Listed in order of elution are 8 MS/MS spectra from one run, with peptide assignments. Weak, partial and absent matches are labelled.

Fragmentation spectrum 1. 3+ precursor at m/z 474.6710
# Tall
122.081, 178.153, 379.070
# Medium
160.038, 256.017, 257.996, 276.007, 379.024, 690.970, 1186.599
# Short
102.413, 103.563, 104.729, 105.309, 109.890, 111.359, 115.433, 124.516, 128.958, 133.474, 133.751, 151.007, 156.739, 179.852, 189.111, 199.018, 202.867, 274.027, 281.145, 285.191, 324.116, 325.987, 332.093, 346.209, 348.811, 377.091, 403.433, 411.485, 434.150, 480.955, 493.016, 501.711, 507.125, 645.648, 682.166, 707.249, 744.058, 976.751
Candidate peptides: no peptide assigned

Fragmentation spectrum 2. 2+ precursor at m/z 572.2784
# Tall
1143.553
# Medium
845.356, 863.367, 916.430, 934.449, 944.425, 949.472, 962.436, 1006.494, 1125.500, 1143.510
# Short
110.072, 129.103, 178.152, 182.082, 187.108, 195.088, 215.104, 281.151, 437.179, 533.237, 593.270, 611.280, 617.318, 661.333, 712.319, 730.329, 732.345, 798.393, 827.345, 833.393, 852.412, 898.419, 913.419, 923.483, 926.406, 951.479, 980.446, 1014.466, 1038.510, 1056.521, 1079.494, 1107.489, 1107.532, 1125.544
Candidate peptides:
1) HGGSGGRGVSVSS (confidence 90%)
Backbone bonds with an ion: 5 of 12
Labelled peaks:
110.072: immonium H
195.088: b2+
852.412: b10+
923.483: a11+
934.449: b11-NH3+
949.472: y11+
951.479: b11+
1006.494: y12+
1038.510: b12+
1143.553: precursor+
Looks chimeric with: ETDHKHDVY, charge 2, m/z 572.26; its peaks: y1+ 182.082, y2+ 281.151, y4+ 533.237, b5+ 611.280, y5+ 661.333, y6+ 798.393, b7+ 863.367, y7+ 913.419, b8+ 962.436, y8+ 1014.466

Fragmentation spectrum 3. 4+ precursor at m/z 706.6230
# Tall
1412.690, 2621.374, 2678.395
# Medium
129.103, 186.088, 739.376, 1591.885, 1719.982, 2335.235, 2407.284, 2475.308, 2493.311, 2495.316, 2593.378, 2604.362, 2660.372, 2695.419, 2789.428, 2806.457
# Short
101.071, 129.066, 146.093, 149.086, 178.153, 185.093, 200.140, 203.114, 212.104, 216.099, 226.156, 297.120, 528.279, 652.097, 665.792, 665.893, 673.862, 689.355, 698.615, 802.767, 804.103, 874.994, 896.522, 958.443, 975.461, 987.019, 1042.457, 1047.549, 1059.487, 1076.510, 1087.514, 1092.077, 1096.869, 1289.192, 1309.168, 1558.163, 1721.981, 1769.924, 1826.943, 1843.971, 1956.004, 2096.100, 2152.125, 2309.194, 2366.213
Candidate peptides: unassigned

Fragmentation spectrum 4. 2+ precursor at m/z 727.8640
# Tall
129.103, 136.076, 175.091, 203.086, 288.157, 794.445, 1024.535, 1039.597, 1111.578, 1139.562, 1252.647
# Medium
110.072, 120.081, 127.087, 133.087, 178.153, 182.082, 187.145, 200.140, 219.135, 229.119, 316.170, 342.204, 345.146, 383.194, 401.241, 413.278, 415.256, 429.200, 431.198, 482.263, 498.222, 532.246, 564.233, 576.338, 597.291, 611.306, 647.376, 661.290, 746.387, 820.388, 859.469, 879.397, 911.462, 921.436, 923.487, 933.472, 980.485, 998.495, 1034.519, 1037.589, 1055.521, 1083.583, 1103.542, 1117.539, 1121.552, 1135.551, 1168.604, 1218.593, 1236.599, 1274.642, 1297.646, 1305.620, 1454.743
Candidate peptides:
1) AMIDTEFAKQTSL (confidence 99%)
Backbone bonds with an ion: 9 of 12
Labelled peaks:
120.081: immonium F
175.091: a2+
200.140: int. AK
203.086: b2+
219.135: y2+
229.119: int. ID
316.170: b3+
431.198: b4+
532.246: b5+
576.338: y5+
647.376: y6+
661.290: b6+
794.445: y7+
879.397: b8+
923.487: y8+
1024.535: y9+
1117.539: b10-H2O+
1121.552: y10-H2O+
1135.551: b10+
1139.562: y10+
1218.593: b11-H2O+
1236.599: b11+
1252.647: y11+
1305.620: b12-H2O+

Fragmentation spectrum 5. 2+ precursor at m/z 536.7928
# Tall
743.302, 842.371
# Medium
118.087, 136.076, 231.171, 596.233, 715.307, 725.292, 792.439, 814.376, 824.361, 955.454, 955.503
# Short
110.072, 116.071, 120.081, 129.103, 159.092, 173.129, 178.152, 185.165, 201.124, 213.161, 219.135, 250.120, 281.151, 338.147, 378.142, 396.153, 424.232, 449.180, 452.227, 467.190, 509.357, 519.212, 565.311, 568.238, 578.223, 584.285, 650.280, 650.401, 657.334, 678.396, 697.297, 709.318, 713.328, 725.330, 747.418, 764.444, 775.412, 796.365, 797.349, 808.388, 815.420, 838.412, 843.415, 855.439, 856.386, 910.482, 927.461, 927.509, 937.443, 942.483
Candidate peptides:
1) SLNHLLNYV (confidence 95%)
Backbone bonds with an ion: 6 of 8
Labelled peaks:
110.072: immonium H
118.087: y1+
136.076: immonium Y
173.129: a2+
201.124: b2+
281.151: y2+
424.232: a4+
452.227: b4+
565.311: b5+
650.401: a6+
678.396: b6+
764.444: a7+
775.412: b7-NH3+
792.439: b7+
855.439: y7-NH3+
927.509: a8+
955.503: b8+
Looks chimeric with: EEHAEFVLV, charge 2, m/z 536.77; its peaks: y2+ 231.171, b3+ 396.153, b4+ 467.190, b5+ 596.233, b6+ 743.302, b7+ 842.371, b8+ 955.454

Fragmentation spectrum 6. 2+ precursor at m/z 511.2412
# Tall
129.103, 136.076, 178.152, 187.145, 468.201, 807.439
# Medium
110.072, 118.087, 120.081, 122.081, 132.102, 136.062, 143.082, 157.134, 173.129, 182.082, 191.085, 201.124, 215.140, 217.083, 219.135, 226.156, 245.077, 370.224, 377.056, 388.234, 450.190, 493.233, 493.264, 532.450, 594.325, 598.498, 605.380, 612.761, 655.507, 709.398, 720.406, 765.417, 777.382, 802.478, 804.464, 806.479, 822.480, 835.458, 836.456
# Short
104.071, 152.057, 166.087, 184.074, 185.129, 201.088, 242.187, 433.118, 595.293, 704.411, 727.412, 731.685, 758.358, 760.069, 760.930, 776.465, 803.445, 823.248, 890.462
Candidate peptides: no confident match

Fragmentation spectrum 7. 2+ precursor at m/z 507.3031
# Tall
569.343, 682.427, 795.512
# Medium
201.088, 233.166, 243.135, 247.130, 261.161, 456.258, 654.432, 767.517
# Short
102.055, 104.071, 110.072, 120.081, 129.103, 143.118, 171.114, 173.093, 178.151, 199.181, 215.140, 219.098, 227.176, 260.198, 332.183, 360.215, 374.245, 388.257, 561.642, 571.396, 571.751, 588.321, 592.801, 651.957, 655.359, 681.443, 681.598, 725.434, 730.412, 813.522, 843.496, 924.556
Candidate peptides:
1) AERVLLLEA (confidence 60%)
2) EVARLLLEA (confidence 30%)
The evidence is split between these peptides.
Labelled peaks under the best match:
102.055: immonium E
173.093: a2+
199.181: int. LL-CO
201.088: b2+
215.140: int. LE-CO
219.098: y2+
227.176: int. LL
243.135: int. LE
332.183: y3+
456.258: b4+
569.343: b5+
654.432: a6+
682.427: b6+
767.517: a7+
795.512: b7+
813.522: y7+
924.556: b8+

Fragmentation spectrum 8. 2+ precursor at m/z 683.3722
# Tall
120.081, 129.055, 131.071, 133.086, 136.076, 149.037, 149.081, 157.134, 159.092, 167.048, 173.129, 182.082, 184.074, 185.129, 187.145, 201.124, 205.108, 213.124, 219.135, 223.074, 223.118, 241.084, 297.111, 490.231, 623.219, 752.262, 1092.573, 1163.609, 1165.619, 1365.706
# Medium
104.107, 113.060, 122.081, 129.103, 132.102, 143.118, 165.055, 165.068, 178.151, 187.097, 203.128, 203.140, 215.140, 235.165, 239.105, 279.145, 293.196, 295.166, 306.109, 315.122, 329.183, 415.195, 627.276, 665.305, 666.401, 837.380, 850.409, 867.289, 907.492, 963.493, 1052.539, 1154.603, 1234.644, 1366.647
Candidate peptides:
1) SLLDVEHLGGAAAL (confidence 90%)
Backbone bonds with an ion: 6 of 13
Labelled peaks:
132.102: y1+
173.129: a2+
185.129: y2-H2O+
201.124: b2+
203.140: y2+
907.492: b8+
1052.539: y11+
1092.573: b11+
1163.609: b12+
1165.619: y12+
1234.644: b13+

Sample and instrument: Sampled organism(s): Homo sapiens. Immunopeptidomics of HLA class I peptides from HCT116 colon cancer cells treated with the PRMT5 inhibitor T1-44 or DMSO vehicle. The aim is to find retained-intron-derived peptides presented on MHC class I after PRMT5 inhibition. Which protease was used? None; the peptides were measured undigested. Data were collected on Orbitrap Fusion Lumos.